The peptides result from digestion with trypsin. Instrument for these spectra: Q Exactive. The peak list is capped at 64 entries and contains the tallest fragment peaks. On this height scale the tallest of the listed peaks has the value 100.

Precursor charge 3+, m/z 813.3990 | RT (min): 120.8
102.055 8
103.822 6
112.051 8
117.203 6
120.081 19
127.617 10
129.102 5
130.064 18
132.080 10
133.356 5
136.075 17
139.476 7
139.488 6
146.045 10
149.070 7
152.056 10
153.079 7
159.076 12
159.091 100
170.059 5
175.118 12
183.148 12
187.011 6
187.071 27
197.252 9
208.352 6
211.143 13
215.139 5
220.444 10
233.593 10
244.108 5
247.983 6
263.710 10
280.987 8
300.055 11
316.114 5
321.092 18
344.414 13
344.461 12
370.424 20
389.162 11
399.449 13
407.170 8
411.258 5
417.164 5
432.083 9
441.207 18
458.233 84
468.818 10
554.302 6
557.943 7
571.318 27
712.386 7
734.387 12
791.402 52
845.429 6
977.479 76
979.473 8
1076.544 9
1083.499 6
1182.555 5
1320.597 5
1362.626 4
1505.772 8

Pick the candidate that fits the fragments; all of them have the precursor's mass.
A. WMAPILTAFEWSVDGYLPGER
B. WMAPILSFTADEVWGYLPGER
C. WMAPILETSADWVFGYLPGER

Option B: WMAPILSFTADEVWGYLPGER.

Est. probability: 0.99
Fragment matches: {"102.055": "immonium E", "120.081": "immonium F", "136.075": "immonium Y", "159.076": "internal AD-CO", "159.091": "immonium W", "175.118": "y1", "183.148": "internal PI-CO", "187.071": "internal AD", "211.143": "internal PI", "244.108": "internal WG", "316.114": "internal ADE", "389.162": "b3", "407.170": "internal WGY", "411.258": "internal PILS", "441.207": "y4-NH3", "458.233": "y4", "571.318": "y5", "712.386": "b6", "734.387": "y6", "791.402": "y7", "977.479": "y8", "1076.544": "y9", "1320.597": "y11", "1362.626": "b12"}